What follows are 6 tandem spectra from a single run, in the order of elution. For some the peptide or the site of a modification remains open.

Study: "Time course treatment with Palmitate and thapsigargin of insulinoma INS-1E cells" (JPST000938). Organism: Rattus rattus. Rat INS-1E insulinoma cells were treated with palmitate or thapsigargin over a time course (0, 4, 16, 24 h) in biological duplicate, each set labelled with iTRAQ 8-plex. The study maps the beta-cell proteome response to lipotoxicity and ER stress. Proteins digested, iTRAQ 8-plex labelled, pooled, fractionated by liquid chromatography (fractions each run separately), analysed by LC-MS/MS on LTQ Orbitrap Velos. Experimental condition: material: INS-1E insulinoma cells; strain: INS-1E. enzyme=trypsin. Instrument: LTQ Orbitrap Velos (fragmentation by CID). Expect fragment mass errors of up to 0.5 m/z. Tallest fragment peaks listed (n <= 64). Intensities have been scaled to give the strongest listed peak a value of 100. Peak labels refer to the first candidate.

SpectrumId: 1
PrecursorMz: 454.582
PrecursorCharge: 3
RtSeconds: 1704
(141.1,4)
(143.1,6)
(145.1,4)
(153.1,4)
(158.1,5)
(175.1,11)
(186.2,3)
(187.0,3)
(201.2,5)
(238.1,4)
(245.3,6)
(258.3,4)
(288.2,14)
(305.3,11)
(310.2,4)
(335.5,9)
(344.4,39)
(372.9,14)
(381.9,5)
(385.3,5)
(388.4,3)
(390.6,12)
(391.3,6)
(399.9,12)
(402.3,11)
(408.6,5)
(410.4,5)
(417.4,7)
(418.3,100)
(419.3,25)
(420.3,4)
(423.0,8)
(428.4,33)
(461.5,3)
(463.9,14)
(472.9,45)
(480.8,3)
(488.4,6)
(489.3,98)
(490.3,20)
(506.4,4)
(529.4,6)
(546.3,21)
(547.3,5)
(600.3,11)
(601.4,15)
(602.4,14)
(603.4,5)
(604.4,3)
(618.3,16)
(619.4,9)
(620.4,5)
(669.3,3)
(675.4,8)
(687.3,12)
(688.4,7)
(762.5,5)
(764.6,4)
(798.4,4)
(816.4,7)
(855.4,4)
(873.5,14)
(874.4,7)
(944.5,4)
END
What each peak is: 175.1 [y1+ +R]; 288.2 [y2+ +L]; 402.3 [y3+ +N]; 618.3 [y5+ +ES]; 687.3 [y6+ +S(-18.01)]; 344.4 [y6++]; 816.4 [y7+ +E]; 408.6 [y7++]; 944.5 [y9+ +AG]; 472.9 [y9++]; 418.3 [b1+ +(+304.21)-L]; 546.3 [b3+ +AG]; 675.4 [b4+ +E]; 372.9 [b5++ +S(-18.01)]; 480.8 [b7++ +ES]; 158.1 [y1-NH3+]; 600.3 [y5-H2O+]; 669.3 [y6-H2O+]; 798.4 [y7-H2O+]; 399.9 [y7-H2O++]; 463.9 [y9-H2O++]; 428.4 [b6-H2O++ or y8-H2O++]; 489.3 [y4+ or b2+]; 873.5 [y8+ or b6+]; 419.3 [b1+ isotope]; 547.3 [b3+ isotope]; 688.4 [y6+ isotope]
Candidates:
  (+304.21)-LAGES(-18.01)ESNLR - 75%
  (+304.21)-LAGESE(-18.01)SNLR - 10%
  (+304.21)-LAGESES(-18.01)NLR - 5%
The fragments leave the site open.

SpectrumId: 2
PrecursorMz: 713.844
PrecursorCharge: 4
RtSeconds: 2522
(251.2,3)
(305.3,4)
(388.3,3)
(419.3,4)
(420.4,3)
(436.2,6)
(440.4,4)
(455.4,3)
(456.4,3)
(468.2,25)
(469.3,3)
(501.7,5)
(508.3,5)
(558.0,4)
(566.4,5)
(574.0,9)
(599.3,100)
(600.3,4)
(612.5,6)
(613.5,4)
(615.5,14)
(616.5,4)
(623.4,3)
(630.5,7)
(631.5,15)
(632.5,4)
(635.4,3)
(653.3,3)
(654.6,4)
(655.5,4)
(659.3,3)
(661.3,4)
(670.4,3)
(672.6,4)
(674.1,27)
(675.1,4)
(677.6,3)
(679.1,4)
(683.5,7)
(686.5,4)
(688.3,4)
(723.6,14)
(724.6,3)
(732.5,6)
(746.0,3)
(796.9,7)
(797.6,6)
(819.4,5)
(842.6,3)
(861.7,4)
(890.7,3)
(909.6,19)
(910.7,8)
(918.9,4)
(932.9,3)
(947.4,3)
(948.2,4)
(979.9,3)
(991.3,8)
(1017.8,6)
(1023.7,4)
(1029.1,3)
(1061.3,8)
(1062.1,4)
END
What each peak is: nothing assigned
Candidates: no reliable match

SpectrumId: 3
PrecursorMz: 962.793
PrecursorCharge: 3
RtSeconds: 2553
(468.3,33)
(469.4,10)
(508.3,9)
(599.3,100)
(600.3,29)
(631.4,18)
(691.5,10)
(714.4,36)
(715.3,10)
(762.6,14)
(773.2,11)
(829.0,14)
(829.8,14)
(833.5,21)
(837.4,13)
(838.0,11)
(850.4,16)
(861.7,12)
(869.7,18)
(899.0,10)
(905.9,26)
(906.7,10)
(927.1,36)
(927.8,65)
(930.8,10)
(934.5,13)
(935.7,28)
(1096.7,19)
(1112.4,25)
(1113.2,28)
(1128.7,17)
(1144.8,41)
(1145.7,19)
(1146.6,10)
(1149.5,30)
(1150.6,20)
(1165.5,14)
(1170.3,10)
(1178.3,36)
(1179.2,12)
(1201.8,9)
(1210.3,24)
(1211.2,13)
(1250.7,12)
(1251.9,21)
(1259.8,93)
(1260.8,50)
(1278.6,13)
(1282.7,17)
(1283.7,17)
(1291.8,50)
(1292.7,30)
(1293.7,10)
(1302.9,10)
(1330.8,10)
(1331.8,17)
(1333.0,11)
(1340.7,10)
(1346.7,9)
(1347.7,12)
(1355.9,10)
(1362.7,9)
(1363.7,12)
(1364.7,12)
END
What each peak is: 599.3 [y4+]; 714.4 [y5+ +D]; 1146.6 [y6+ +K(+304.21)]; 1259.8 [y7+ +L]; 1346.7 [y8+ +S]; 869.7 [y11++ +EM(+31.99)V]; 927.1 [y12++ +D]; 1128.7 [y17++]; 1210.3 [y18++ +Y]; 468.3 [b1+ +(+304.21)-Y]; 631.4 [b2+ +Y]; 1149.5 [b8+]; 1278.6 [b9+ +E]; 1144.8 [b15++]; 1347.7 [b18-H2O++]; 469.4 [b1+ isotope]; 600.3 [y4+ isotope]; 715.3 [y5+ isotope]; 1150.6 [b8+ isotope]; 1260.8 [y7+ isotope]
Candidates:
  (+304.21)-YYTSASGDEM(+31.99)VSLK(+304.21)DYC(+57.02)TR - 90%
Bond coverage: 10 of 18 | Order taken from the database: T3-G7, M10-V11, Y16-R19

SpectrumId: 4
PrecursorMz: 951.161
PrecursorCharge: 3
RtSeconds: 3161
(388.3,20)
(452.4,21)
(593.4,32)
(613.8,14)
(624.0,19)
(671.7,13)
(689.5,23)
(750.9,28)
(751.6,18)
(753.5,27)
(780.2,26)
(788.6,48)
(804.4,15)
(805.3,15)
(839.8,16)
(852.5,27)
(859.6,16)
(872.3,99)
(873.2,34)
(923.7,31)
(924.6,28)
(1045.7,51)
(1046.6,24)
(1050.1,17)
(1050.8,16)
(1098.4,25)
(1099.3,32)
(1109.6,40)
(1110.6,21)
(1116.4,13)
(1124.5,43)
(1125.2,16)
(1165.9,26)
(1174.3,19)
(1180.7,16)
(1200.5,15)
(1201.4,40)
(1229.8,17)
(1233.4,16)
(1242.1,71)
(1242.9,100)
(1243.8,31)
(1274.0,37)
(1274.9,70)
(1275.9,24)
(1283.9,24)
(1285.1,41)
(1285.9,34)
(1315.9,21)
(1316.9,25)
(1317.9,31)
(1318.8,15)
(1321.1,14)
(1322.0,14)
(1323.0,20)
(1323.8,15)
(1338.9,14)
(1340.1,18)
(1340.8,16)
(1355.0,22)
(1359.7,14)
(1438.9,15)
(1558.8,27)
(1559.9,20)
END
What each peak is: 593.4 [y5+]; 1243.8 [y7+ +W(+31.99)K(+304.21)]; 1558.8 [y10+ +GEE]; 780.2 [y10++]; 872.3 [y12++ +AL]; 1050.1 [y16++]; 452.4 [b1+ +(+304.21)-M(+15.99)]; 753.5 [b4+ +ATE]; 852.5 [b5+ +V]; 1109.6 [b8+ +AAD]; 1180.7 [b9+ +A]; 1110.6 [b8+ isotope]; 1559.9 [y10+ isotope]
Candidates:
  (+304.21)-M(+15.99)ATEVAADALGEEW(+31.99)K(+304.21)GYVVR - 80%
  something else - 20%

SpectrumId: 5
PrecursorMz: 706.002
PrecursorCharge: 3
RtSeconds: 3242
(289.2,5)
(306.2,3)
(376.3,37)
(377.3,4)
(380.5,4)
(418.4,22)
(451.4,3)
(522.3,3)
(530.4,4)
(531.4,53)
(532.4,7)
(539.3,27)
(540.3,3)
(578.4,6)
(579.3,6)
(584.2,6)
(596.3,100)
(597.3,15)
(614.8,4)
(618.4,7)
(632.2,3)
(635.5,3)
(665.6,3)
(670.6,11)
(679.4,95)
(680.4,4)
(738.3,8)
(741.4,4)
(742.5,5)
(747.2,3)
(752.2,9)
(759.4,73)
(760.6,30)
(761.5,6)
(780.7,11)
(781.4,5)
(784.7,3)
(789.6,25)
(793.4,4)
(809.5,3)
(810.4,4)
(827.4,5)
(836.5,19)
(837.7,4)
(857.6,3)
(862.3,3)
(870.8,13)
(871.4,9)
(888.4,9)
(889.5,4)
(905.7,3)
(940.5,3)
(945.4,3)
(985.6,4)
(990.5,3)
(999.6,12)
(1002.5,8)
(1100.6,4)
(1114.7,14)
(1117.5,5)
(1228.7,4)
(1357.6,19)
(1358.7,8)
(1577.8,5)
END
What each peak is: 289.2 [y2+ +NR]; 376.3 [y3+ +S]; 539.3 [y4+ +Y]; 596.3 [y5+ +G]; 759.4 [y6+ +Y]; 888.4 [y7+ +E]; 1002.5 [y8+ +N]; 1117.5 [y9+ +D]; 793.4 [y12++ +SW(+31.99)Y]; 418.4 [b1+ +(+304.21)-L]; 531.4 [b2+ +I]; 618.4 [b3+ +S]; 836.5 [b4+ +W(+31.99)]; 999.6 [b5+ +Y]; 1114.7 [b6+ +D]; 1228.7 [b7+ +N]; 614.8 [b7++]; 1357.6 [b8+ +E]; 679.4 [b8++]; 1577.8 [b10+ +YG]; 789.6 [b10++]; 870.8 [b11++ +Y]; 522.3 [y4-NH3+]; 578.4 [y5-H2O+]; 579.3 [y5-NH3+]; 670.6 [b8-H2O++]; 752.2 [b9-H2O++]; 780.7 [b10-H2O++]; 905.7 [b12-H2O++]; 377.3 [y3+ isotope]; 532.4 [b2+ isotope]; 540.3 [y4+ isotope]; 597.3 [y5+ isotope]; 837.7 [b4+ isotope]; 889.5 [y7+ isotope]; 1358.7 [b8+ isotope]
Candidates:
  (+304.21)-LISW(+31.99)YDNEYGYSNR - 90%
Bond coverage: 12 of 13 | Order taken from the database: N13-R14

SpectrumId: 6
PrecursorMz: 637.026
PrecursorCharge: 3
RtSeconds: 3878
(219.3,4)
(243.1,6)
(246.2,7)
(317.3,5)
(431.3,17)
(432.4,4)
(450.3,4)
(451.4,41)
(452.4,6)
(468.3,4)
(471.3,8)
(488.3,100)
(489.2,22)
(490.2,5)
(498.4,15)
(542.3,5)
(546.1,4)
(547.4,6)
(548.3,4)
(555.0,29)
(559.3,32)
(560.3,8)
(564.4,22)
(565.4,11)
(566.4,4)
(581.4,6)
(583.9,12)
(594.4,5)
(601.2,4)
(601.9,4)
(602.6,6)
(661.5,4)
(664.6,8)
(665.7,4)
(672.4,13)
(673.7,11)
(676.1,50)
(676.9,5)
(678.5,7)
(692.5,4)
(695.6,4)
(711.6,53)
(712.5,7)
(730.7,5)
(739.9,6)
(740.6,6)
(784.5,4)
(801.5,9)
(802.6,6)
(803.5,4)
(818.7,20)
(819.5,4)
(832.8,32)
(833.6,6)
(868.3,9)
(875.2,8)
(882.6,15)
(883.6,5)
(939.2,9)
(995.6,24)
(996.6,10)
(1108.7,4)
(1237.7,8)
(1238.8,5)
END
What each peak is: 246.2 [y2+ +AR]; 317.3 [y3+ +A]; 431.3 [y4+ +N]; 488.3 [y5+ +G]; 559.3 [y6+ +A]; 672.4 [y7+ +L]; 801.5 [y8+ +E]; 468.3 [b1+ +(+304.21)-Y]; 581.4 [b2+ +L]; 882.6 [b5+ +TAE]; 995.6 [b6+ +I]; 498.4 [b6++]; 1108.7 [b7+ +L]; 555.0 [b7++]; 1237.7 [b8+ +E]; 676.1 [b9++ +L]; 711.6 [b10++ +A]; 832.8 [b13++ +GNA]; 868.3 [b14++ +A]; 471.3 [y5-NH3+]; 542.3 [y6-NH3+]; 432.4 [y4+ isotope]; 489.2 [y5+ isotope]; 560.3 [y6+ isotope]; 802.6 [y8+ isotope]; 883.6 [b5+ isotope]; 996.6 [b6+ isotope]; 1238.8 [b8+ isotope]
Candidates:
  (+304.21)-YLTAEILELAGNAAR - 99%
Bond coverage: 12 of 14 | Termini: one end was not made by the enzyme | Order taken from the database: T3-E5